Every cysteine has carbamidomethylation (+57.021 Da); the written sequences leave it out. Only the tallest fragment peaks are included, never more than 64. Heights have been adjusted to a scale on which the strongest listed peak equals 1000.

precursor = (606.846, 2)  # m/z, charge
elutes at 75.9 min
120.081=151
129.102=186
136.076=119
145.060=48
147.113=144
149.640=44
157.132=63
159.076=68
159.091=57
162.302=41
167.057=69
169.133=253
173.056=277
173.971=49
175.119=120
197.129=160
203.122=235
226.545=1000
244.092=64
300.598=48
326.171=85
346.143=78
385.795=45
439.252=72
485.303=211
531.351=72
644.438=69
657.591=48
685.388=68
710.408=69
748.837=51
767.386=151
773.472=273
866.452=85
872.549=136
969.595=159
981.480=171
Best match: DGAPVEITGLLK (confident)
Intensity explained: 36% | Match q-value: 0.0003 | Observed mass: 1211.677 Da
Explained peaks: 129.102 y1-H2O, 145.060 a2, 147.113 y1, 173.056 b2, 244.092 b3, 326.171 internal PVE, 439.252 internal PVEI, 485.303 y9 2+, 531.351 y5, 644.438 y6, 773.472 y7, 872.549 y8, 969.595 y9
Another precursor seems to contribute: MVDVWTSFAR/2 at m/z 606.30, with 175.119 y1, 346.143 b3, 767.386 y6, 866.452 y7, 981.480 y8

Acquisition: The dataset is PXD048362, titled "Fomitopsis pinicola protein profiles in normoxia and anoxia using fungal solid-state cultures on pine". The specimen is from Fomitopsis pinicola. Protein cleavage by trypsin. MS used: Orbitrap Exploris 480.